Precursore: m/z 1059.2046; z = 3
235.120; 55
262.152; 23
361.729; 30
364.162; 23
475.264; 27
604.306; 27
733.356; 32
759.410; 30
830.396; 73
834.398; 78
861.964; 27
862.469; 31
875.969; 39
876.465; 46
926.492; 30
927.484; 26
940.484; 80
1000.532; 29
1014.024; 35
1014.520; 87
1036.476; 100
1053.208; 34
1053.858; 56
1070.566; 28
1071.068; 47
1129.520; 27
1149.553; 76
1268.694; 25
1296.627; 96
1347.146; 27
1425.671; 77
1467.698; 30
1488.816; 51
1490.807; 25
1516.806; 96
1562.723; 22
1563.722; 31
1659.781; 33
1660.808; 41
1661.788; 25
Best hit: IKELESSRPVETFPHEFLW(ox)TEEVNSR
Conf.: 90%
Theoretical neutral mass: 3174.5622 Da | Bond coverage: 13 of 25 | Protein match: PH domain-containing protein DDB_G0275795 (DDB_G0275795, Q1ZXL0) | Measured neutral mass: 3174.592 Da | Order taken from the database: I1-K2, E3-E11, T12-F13, V23-N24, S25-R26
Fragment matches: y2 = 262.152 | y4 = 475.264 | y5 = 604.306 | y6 = 733.356 | y7 = 834.398 | y8 = 1036.476 | y9 = 1149.553 | y10 = 1296.627 | y11 = 1425.671 | y12 = 1562.723 | y13 = 1659.781 | y13++ = 830.396 | y24++ = 1467.698 | b11 = 1268.694 | b13 = 1516.806 | b15++ = 875.969 | b16++ = 940.484 | b17++ = 1014.024 | b18++ = 1070.566 | b8-NH3 = 926.492 | a13 = 1488.816 | prec-H2O+++ = 1053.208 | int(PH) = 235.120 | int(PHE) = 364.162 | b15++ iso1 = 876.465 | b18++ iso1 = 1071.068 | y12 iso1 = 1563.722

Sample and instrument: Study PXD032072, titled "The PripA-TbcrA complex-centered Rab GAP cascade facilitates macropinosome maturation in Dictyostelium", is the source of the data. The sample was sourced from Dictyostelium discoideum. The proteins underwent trypsin digestion. Fragmentation: HCD; instrument: Q Exactive.